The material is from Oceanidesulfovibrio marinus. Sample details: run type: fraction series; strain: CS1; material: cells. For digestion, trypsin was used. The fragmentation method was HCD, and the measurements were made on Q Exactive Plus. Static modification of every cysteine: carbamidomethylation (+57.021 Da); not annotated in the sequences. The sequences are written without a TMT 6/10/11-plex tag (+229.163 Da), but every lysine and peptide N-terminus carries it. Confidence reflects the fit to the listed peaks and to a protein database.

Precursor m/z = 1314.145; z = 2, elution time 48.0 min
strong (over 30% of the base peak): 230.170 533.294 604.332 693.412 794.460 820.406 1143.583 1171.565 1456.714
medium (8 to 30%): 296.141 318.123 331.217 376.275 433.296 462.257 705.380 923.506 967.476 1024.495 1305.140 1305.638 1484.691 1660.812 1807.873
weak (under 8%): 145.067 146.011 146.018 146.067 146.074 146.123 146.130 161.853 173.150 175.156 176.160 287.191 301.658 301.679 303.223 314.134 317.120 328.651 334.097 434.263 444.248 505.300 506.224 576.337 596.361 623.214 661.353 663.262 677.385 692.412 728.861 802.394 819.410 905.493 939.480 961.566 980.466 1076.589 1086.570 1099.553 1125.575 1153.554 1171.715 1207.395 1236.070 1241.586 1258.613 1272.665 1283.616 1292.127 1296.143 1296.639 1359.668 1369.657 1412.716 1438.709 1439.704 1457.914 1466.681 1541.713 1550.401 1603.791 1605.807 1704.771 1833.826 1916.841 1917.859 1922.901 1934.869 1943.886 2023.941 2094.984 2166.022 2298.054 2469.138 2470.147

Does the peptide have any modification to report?
Nope.

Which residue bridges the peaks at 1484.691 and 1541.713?
Here the gap is 57.022, a match for glycine (G) with its residue mass of 57.021.

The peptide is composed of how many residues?
Residue count: 20.

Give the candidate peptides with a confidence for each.
TMAATDFGFPTDGYETPYGK
Probability: 99%
Also possible: none in contention

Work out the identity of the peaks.
  230.170 cleaved tag
  303.223 a1
  314.134 PTD internal
  331.217 b1
  376.275 y1
  433.296 y2
  434.263 a2
  444.248 b2-H2O
  462.257 b2
  505.300 a3
  533.294 b3
  576.337 a4
  596.361 y3
  604.332 b4
  663.262 PTDGYE internal
  677.385 a5
  693.412 y4
  705.380 b5
  728.861 y11²⁺
  794.460 y5
  802.394 y12²⁺
  820.406 b6
  905.493 y6-H2O
  923.506 y6
  939.480 a7
  967.476 b7
  1024.495 b8
  1086.570 y7
  1125.575 y8-H2O
  1143.583 y8
  1153.554 b9-H2O
  1171.565 b9
  1241.586 y9-NH3
  1258.613 y9
  1305.140 parent-H2O²⁺
  1305.638 parent-NH3²⁺
  1359.668 y10
  1369.657 b11
  1438.709 y11-H2O
  1456.714 y11
  1466.681 b12-H2O
  1484.691 b12
  1541.713 b13
  1603.791 y12
  1660.812 y13
  1704.771 b14
  1807.873 y14
  1833.826 b15
  1916.841 b16-H2O
  1917.859 b16-H2O iso1
  1922.901 y15
  1934.869 b16
  2023.941 y16
  2094.984 y17
  2166.022 y18

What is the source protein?
ABC transporter substrate-binding protein (E8L03_02155, A0ABX6NB33), residues 188 to 207 (shared; other genes: 1).

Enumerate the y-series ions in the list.
y1, y2, y3, y4, y5, y6, y7, y8, y9, y10, y11, y12, y13, y14, y15, y16, y17 and y18.

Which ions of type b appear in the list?
b1, b2, b3, b4, b5, b6, b7, b8, b9, b11, b12, b13, b14, b15 and b16.

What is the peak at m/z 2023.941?
Peak m/z 2023.941 -> y16: the last 16 residues (TDFGFPTDGYETPYGK), charge 1+.